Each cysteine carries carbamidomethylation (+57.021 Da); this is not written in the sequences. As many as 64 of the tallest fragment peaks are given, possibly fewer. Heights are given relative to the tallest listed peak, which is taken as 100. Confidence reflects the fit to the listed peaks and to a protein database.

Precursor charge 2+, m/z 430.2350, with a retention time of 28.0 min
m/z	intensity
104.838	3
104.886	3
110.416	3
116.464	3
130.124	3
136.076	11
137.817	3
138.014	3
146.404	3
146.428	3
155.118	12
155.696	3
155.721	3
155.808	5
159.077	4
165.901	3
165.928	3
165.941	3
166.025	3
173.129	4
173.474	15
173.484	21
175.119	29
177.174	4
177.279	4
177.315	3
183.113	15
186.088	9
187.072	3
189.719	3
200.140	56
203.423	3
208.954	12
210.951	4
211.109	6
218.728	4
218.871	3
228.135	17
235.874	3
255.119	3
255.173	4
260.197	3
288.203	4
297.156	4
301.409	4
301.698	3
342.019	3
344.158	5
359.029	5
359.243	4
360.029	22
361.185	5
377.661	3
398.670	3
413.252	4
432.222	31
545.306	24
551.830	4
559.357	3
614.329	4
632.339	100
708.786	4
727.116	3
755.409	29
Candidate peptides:
#1 NLSLAGER, 99%
Modifications: none | Chemical formula: C35H62N12O13 | Error: -0.6 ppm | Bond coverage: 5 of 7 | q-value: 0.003 | Protein match: Aminotransferase (DVU_0841, Q72DT8) | Position in protein: 248-255 | Residues whose order the peaks leave open: N1-L2, G6-E7
Fragment matches: 175.119 (y1), 361.185 (y3), 432.222 (y4), 545.306 (y5), 632.339 (y6), 228.135 (b2), 344.158 (y3-NH3), 614.329 (y6-H2O), 211.109 (b2-NH3), 297.156 (b3-H2O), 200.140 (a2), 159.077 (int. GE-CO), 187.072 (int. GE)

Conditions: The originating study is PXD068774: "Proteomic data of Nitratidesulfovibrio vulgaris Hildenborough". The analysed material came from Nitratidesulfovibrio vulgaris str. Hildenborough. Sample conditions: strain: Hildenborough DSM 644; material: whole cell pellet; treatment: no sulfamethoxazole; dose: 0 µM; medium: hydrogen, acetate, sulfate; time: day 31, late stationary phase; extract: tryptic digest of crude extract. Cleaved with trypsin. Data were collected with HCD fragmentation on Orbitrap Fusion.